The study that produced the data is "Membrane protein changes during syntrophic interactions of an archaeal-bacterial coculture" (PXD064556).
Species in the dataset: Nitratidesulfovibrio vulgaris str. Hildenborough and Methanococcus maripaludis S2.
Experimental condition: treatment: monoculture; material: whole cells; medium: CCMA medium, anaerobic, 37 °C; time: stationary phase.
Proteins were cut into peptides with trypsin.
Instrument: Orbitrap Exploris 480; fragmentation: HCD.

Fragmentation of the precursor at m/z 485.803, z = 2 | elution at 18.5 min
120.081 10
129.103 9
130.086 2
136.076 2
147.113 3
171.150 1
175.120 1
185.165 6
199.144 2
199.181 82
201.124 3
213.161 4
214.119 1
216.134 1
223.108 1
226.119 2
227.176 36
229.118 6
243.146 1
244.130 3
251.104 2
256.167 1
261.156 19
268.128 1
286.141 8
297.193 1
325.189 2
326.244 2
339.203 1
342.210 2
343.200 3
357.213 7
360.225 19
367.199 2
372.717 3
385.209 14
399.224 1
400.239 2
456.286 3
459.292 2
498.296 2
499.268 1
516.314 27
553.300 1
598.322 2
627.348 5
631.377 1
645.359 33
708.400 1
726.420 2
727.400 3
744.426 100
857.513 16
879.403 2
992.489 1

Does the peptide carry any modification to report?
No, there is none to report.

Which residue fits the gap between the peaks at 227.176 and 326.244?
The peaks are 99.068 apart, matching valine (V) with residue mass 99.068.

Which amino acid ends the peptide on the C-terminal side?
It is lysine (K).

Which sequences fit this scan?
1) IIVEGVVNK, probability 0.99

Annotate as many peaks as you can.
| m/z | ion |
|---|---|
| 129.103 | y1-H2O |
| 130.086 | y1-NH3 |
| 147.113 | y1 |
| 171.150 | VV-CO internal |
| 185.165 | IV-CO internal |
| 199.144 | VV internal |
| 199.181 | a2 |
| 201.124 | VE-CO internal |
| 213.161 | IV internal |
| 214.119 | VN internal |
| 227.176 | b2 |
| 229.118 | VE internal |
| 243.146 | y2-H2O |
| 244.130 | y2-NH3 |
| 256.167 | GVV internal |
| 261.156 | y2 |
| 268.128 | VEG-H2O internal |
| 286.141 | VEG internal |
| 326.244 | b3 |
| 343.200 | y3-NH3 |
| 360.225 | y3 |
| 372.717 | y7++ |
| 385.209 | VEGV internal |
| 399.224 | IVEG internal |
| 459.292 | y4 |
| 516.314 | y5 |
| 627.348 | y6-H2O |
| 645.359 | y6 |
| 726.420 | y7-H2O |
| 727.400 | y7-NH3 |
| 744.426 | y7 |
| 857.513 | y8 |

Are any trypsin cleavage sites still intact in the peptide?
The peptide contains none.

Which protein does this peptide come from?
Large ribosomal subunit protein uL24 (rpl24, Q6LXE2, Methanococcus maripaludis), residues 77 to 85.

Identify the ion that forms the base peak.
The peak at m/z 744.426 is y7: the last 7 residues (VEGVVNK), charge 1+.

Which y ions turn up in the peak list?
y1, y2, y3, y4, y5, y6, y7 and y8.